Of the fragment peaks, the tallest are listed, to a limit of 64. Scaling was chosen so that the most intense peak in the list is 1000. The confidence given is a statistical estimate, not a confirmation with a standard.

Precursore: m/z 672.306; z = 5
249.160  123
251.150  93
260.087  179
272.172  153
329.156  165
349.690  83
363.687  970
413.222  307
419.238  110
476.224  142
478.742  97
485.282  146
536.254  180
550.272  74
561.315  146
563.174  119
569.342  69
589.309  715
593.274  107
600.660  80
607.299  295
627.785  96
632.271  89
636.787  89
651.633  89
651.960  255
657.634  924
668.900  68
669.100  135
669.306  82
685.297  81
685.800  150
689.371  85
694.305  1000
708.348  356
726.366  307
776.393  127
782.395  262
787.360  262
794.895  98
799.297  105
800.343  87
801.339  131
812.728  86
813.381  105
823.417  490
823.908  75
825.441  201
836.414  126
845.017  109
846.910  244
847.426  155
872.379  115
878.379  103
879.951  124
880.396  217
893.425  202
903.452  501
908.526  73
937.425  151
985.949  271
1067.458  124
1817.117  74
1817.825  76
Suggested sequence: RGDFIHVMDNSDPNWWKGACHGQT(-18.01)GM(+15.99)FPR
Chance of being right: 55%
Other contenders: RGDFIHVMDNSDPNWW(+15.99)KGACHGQT(-18.01)GMFPR, 15%; RGDFIHVMDNSDPNWWKGACH(+15.99)GQT(-18.01)GMFPR, 10%; another sequence or form, 20%
Observed mass: 3356.494 Da
Matched peaks, assuming the first: b12++ at 694.305; b6++ at 363.687; b5 at 589.309; b6-H2O at 708.348; b7++ at 413.222; b6 at 726.366; y14++ at 787.360; y15++ at 880.396; b7 at 825.441; b9++ at 536.254; b3 at 329.156; y2 at 272.172; y16++ at 937.425; b12-NH3++ at 685.800; a5 at 561.315; b4 at 476.224; precursor-NH3^5 M+1 at 669.100; y21+++ at 801.339; y3 at 419.238; y22+++ at 845.017; b10++ at 593.274; b8++ at 478.742; b11-H2O++ at 627.785; IH internal at 251.150; b11++ at 636.787; precursor-NH3^5 M+2 at 669.306; b12-H2O++ at 685.297; precursor-NH3^5 at 668.900

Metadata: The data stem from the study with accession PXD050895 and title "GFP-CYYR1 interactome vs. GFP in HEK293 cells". The biological source of the sample is Homo sapiens. Sample details: strain: HEK293; material: cell lysate; extract: GFP-Trap affinity pull-down. The proteins had been digested by trypsin. Instrument: Q Exactive HF-X, HCD.